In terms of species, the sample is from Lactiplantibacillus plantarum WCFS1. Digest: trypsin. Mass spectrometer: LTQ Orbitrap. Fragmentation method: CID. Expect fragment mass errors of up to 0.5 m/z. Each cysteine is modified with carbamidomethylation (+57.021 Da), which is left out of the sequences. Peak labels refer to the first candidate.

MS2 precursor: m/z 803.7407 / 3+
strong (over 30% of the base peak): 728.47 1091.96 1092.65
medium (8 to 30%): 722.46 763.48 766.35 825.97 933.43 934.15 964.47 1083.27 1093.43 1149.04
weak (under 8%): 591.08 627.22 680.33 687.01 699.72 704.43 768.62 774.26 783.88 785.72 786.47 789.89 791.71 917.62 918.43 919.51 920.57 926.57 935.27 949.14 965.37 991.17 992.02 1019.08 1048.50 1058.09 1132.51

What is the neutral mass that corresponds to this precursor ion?
Neutral mass: 2408.200 Da; formula: (m/z − 1.00728) × 3.

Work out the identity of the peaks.
  704.43 y6
  728.47 y20³⁺
  766.35 y21³⁺
  789.89 y14²⁺
  917.62 b17²⁺
  933.43 y17²⁺
  964.47 y8
  965.37 y8 M+1
  991.17 y18²⁺
  1048.50 y19²⁺
  1083.27 y20-H2O²⁺
  1091.96 y20²⁺
  1149.04 y21²⁺

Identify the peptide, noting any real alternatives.
LLSDDTDAGKKATEFIQGGWEK
Posterior probability: 0.99

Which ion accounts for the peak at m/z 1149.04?
m/z 1149.04 corresponds to y21²⁺, i.e. the last 21 residues (LSDDTDAGKKATEFIQGGWEK), charge 2+.

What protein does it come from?
Oligopeptide ABC transporter, substrate binding protein (oppA, F9UN51), residues 393 to 414.